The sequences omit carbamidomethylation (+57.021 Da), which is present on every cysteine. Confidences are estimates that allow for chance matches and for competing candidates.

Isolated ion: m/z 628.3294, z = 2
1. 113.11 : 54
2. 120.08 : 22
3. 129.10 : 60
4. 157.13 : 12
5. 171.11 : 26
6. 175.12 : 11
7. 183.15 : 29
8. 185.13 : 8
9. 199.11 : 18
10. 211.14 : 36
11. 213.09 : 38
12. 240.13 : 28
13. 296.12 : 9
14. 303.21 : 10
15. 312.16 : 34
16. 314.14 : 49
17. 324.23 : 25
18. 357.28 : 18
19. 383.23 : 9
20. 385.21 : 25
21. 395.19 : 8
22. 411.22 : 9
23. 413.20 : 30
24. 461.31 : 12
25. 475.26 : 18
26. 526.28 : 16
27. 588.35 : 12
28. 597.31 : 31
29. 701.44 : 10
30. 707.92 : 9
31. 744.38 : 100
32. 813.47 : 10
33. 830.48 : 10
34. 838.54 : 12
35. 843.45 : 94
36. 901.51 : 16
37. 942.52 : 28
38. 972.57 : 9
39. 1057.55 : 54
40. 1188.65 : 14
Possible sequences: {"TPDVVFAFGFR": 0.99}
Modified residues: none; Formula: C61H86N14O15; Precursor error: +3.6 ppm; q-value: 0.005; From protein: 40S ribosomal protein S24 (RpS24, Q9W229); Organism: Drosophila melanogaster; Precursor neutral mass: 1254.644 Da; Peptide ends: one end was not made by the enzyme; Order taken from the database: T1-P2, F8-F10
Peak assignments: [(120.08, "imm. F"), (171.11, "a2"), (175.12, "y1"), (199.11, "b2"), (213.09, "int PD"), (296.12, "b3-18"), (312.16, "int PDV"), (314.14, "b3"), (385.21, "a4"), (395.19, "b4-18"), (411.22, "int PDVV"), (413.20, "b4"), (526.28, "y4"), (597.31, "y5"), (744.38, "y6"), (843.45, "y7"), (942.52, "y8"), (1057.55, "y9")]

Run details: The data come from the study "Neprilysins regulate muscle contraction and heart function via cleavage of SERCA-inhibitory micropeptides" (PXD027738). The sample originates from Drosophila melanogaster. The study asks how the Drosophila endopeptidase Neprilysin 4 (Nep4) regulates SERCA-inhibitory Sarcolamban micropeptides, and through them muscle contraction and heart function. In this dataset, anti-GFP pull-downs from third instar larvae expressing GFP-tagged Nep4 in muscle were run to find interaction partners. Label-free quantification was planned against GFP-only control genotypes. Larval homogenates in DDM lysis buffer; anti-GFP MicroBead pull-down; on-column reduction, alkylation and trypsin/LysC digestion; nano-RP C18 LC, 60 min gradient; Q Exactive Plus Orbitrap with HCD; label-free quantification. Conditions of this sample: material: third instar larvae; genotype: mef2-Gal4 > UAS-Nep4A::roGFP (muscle overexpression of GFP-tagged Nep4); treatment: bait: Nep4A::roGFP; extract: anti-GFP pull-down, on-bead tryptic digest. Enzyme used for proteolysis: trypsin.